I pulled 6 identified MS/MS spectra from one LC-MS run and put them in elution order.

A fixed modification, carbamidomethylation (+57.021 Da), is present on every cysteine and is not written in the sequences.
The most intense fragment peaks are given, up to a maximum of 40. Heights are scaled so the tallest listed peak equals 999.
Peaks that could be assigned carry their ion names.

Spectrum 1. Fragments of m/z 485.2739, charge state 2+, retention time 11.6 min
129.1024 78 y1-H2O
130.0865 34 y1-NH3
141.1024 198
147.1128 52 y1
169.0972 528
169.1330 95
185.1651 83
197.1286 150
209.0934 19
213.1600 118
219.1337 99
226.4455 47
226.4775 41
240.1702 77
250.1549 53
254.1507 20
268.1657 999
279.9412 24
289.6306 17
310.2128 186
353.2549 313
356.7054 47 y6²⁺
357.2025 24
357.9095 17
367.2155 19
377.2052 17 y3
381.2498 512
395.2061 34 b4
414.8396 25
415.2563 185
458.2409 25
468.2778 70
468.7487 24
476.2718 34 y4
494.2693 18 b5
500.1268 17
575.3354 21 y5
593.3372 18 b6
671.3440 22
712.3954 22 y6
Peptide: SGIHVVTEK
Certainty: good
Monoisotopic mass: 968.5291 Da | Measured neutral mass: 968.533 Da

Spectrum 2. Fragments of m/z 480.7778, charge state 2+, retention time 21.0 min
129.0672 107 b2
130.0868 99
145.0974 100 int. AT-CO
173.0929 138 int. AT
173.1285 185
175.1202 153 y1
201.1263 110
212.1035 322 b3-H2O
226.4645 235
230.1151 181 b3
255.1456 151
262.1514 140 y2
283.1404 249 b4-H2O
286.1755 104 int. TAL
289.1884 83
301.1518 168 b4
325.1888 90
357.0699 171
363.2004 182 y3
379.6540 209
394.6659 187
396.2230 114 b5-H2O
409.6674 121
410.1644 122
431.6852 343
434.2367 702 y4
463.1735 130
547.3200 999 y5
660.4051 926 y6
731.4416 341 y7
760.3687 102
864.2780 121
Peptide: GATALLATSR
Certainty: firm
Monoisotopic mass: 959.5400 Da | Measured neutral mass: 959.541 Da

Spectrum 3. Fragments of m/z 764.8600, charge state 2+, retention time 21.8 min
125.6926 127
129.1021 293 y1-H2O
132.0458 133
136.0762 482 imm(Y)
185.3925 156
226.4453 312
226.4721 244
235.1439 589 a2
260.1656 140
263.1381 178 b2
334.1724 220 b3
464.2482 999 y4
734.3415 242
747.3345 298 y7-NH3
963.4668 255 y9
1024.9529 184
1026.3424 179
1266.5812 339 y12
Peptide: YVATMAQQGDPGYK
Certainty: good
Monoisotopic mass: 1527.7028 Da | Measured neutral mass: 1527.705 Da

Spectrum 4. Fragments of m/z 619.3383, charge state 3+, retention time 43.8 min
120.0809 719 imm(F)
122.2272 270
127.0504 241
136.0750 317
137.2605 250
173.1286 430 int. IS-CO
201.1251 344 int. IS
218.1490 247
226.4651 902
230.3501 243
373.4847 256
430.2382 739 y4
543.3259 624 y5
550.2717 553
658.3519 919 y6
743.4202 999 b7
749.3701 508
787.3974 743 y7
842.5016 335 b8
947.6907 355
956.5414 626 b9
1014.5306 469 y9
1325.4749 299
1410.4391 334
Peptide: LRPTFGAVNLEDISAPR
Certainty: good
Monoisotopic mass: 1854.9952 Da | Measured neutral mass: 1854.993 Da

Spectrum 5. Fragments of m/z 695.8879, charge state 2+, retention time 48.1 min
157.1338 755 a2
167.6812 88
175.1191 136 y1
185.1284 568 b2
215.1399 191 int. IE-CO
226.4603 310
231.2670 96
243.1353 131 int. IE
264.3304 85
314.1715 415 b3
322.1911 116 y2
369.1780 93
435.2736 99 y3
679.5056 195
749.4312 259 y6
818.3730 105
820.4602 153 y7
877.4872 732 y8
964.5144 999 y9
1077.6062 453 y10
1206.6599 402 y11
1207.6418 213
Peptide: AIELSGASNLLFR
Certainty: firm
Monoisotopic mass: 1389.7616 Da | Measured neutral mass: 1389.761 Da

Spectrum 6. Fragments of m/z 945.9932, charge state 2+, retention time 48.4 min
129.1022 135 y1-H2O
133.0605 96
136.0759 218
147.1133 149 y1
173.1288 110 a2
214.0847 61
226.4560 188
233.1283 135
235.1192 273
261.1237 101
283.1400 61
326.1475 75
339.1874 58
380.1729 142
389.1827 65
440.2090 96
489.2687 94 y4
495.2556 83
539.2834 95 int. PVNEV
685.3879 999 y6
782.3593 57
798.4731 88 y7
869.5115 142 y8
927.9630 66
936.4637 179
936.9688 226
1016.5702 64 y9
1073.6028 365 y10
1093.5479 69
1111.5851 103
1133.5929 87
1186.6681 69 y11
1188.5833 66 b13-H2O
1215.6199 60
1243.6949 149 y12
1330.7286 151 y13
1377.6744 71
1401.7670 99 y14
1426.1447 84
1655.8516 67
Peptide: SLSDSASGLGFAIPVNEVK
Certainty: firm
Monoisotopic mass: 1889.9735 Da | Measured neutral mass: 1889.972 Da

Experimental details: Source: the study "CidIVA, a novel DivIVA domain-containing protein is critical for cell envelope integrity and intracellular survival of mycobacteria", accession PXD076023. Recorded for this sample: organism: Mycobacterium smegmatis; material: cell lysate immunoprecipitate; treatment: anti-FLAG pull-down; time: 12 h growth. Protein cleavage by trypsin. Tandem mass spectra were obtained on orbitrap by means of HCD fragmentation.